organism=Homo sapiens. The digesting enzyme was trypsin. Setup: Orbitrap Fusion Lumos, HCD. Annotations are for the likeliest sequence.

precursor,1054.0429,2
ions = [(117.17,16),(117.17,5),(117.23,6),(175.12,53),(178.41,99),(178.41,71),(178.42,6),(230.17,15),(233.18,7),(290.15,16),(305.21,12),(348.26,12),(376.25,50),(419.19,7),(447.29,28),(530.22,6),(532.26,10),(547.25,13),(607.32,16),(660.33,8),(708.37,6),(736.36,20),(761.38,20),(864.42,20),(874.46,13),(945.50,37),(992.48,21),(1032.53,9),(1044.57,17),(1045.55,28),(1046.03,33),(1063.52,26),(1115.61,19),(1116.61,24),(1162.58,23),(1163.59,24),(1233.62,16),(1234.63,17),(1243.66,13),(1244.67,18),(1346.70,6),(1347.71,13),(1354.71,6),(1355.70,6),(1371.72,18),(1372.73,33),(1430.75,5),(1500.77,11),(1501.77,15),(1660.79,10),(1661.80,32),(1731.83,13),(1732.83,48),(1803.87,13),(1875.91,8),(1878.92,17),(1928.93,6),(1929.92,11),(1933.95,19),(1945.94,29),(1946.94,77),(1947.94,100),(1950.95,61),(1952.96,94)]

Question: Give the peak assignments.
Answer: 175.12 (y1), 290.15 (y2), 419.19 (y3), 547.25 (y4), 660.33 (y5), 761.38 (y6), 874.46 (y7), 945.50 (y8), 1044.57 (y9), 1115.61 (y10), 1243.66 (y11), 1371.72 (y12), 1500.77 (y13), 1660.79 (y14), 1731.83 (y15), 376.25 (b1), 447.29 (b2), 607.32 (b3), 736.36 (b4), 864.42 (b5), 992.48 (b6), 1063.52 (b7), 1162.58 (b8), 1233.62 (b9), 1346.70 (b10), 530.22 (y4-NH3), 1354.71 (y12-NH3), 348.26 (a1), 708.37 (a4), 305.21 (intact tag), 1116.61 (y10 isotope), 1163.59 (b8 isotope), 1234.63 (b9 isotope), 1244.67 (y11 isotope), 1355.70 (y12-NH3 isotope), 1501.77 (y13 isotope)

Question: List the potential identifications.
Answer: (tmtpro)-AAC(cam)EQQAVALTLQEDR (prob. 0.99)

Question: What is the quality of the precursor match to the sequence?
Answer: From the calculated m/z, 1054.0423, an error of +0.6 ppm follows.

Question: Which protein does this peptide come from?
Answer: Protein PAXX (PAXX, Q9BUH6), residues 78 to 93.

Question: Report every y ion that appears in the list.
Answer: y1, y2, y3, y4, y5, y6, y7, y8, y9, y10, y11, y12, y13, y14 and y15.

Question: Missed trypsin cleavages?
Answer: There are none.